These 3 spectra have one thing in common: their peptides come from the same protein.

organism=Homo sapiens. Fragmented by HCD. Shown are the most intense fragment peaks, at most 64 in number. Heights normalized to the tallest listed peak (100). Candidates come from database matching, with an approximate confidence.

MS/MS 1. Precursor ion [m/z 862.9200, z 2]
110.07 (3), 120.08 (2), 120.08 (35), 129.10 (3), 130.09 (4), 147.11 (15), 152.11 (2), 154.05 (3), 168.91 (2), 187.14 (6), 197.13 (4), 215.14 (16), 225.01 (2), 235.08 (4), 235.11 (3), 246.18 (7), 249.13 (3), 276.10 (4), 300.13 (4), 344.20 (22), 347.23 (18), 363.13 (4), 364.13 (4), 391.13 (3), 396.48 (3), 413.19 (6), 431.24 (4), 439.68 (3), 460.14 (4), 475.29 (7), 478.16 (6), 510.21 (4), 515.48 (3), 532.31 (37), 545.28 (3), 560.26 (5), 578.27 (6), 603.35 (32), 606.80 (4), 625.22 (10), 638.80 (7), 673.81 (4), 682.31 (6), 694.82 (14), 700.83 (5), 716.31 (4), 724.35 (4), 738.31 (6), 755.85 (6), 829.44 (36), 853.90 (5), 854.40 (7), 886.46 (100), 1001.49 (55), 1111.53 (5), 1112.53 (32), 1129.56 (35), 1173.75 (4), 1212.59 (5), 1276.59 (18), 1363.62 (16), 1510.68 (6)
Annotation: 147.11 -> y1; 246.18 -> y2; 347.23 -> y3; 475.29 -> y4; 532.31 -> y5; 603.35 -> y6; 829.44 -> y8; 886.46 -> y9; 1001.49 -> y10; 1129.56 -> y11; 1276.59 -> y12; 638.80 -> y12^2+; 1363.62 -> y13; 682.31 -> y13^2+; 1510.68 -> y14; 755.85 -> y14^2+; 215.14 -> b2; 129.10 -> y1-H2O; 130.09 -> y1-NH3; 1111.53 -> y11-H2O; 1112.53 -> y11-NH3; 1212.59 -> y12-CH4SO; 606.80 -> y12-CH4SO^2+; 673.81 -> y13-NH3^2+; 197.13 -> b2-H2O; 344.20 -> b3-H2O; 578.27 -> b5-H2O; 187.14 -> a2; 853.90 -> parent-H2O^2+; 854.40 -> parent-NH3^2+; 235.08 -> SM(ox) internal; 235.11 -> FS internal; 249.13 -> TF internal; 276.10 -> M(ox)Q internal; 363.13 -> SM(ox)Q internal; 391.13 -> M(ox)QD internal; 478.16 -> SM(ox)QD internal; 510.21 -> FSM(ox)Q internal; 120.08 -> imm. F
Call: LTFSM(ox)QDGPEAGQTVK
Conf.: 99%

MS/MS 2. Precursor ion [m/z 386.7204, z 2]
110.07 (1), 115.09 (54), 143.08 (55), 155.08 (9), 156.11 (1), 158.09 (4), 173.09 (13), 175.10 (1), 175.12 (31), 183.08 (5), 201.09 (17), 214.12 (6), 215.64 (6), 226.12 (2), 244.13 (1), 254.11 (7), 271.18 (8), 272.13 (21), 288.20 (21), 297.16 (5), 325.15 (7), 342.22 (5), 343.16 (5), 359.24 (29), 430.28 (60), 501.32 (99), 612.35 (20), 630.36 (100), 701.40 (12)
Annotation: 175.12 -> y1; 288.20 -> y2; 359.24 -> y3; 430.28 -> y4; 215.64 -> y4^2+; 501.32 -> y5; 630.36 -> y6; 701.40 -> y7; 143.08 -> b2; 272.13 -> b3; 343.16 -> b4; 158.09 -> y1-NH3; 271.18 -> y2-NH3; 342.22 -> y3-NH3; 612.35 -> y6-H2O; 254.11 -> b3-H2O; 325.15 -> b4-H2O; 115.09 -> a2; 244.13 -> a3; 173.09 -> AE-CO internal; 183.08 -> AE-H2O internal; 201.09 -> AE internal; 214.12 -> AAA internal
Call: AAEAAALR
Conf.: 99%

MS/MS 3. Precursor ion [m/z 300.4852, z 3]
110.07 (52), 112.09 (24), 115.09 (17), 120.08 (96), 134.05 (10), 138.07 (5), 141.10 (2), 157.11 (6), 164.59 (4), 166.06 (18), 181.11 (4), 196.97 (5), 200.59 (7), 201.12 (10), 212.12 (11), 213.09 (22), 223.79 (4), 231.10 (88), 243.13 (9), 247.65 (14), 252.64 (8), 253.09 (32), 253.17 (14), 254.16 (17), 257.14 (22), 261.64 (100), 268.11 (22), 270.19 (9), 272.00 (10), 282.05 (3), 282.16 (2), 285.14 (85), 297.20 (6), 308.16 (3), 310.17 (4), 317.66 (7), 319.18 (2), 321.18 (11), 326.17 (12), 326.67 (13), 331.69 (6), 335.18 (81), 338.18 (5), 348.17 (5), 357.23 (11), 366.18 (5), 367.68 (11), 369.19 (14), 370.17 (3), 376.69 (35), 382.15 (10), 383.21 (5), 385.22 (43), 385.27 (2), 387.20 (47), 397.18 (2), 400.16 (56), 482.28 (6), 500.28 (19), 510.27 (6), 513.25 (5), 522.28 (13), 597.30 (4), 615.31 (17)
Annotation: 134.05 -> y1; 231.10 -> y2; 387.20 -> y3; 500.28 -> y4; 615.31 -> y5; 376.69 -> y6^2+; 285.14 -> b2; 400.16 -> b3; 200.59 -> b3^2+; 513.25 -> b4; 335.18 -> b5^2+; 213.09 -> y2-H2O; 369.19 -> y3-H2O; 370.17 -> y3-NH3; 482.28 -> y4-H2O; 597.30 -> y5-H2O; 367.68 -> y6-H2O^2+; 382.15 -> b3-H2O; 326.17 -> b5-H2O^2+; 326.67 -> b5-NH3^2+; 257.14 -> a2; 253.09 -> HD internal; 254.16 -> RP internal; 270.19 -> LR internal; 366.18 -> HDL internal; 385.22 -> DLR internal; 522.28 -> HDLR internal; 110.07 -> imm. H; 112.09 -> imm. R-NH3; 120.08 -> imm. F
Call: FHDLRPD
Conf.: 99%

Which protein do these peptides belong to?
Bis(5'-adenosyl)-triphosphatase (FHIT, P49789).

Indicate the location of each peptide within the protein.
FHDLRPD (47-53), LTFSMQDGPEAGQTVK (78-93), AAEAAALR (136-143).

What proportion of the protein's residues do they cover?
21% (31 of 147 residues).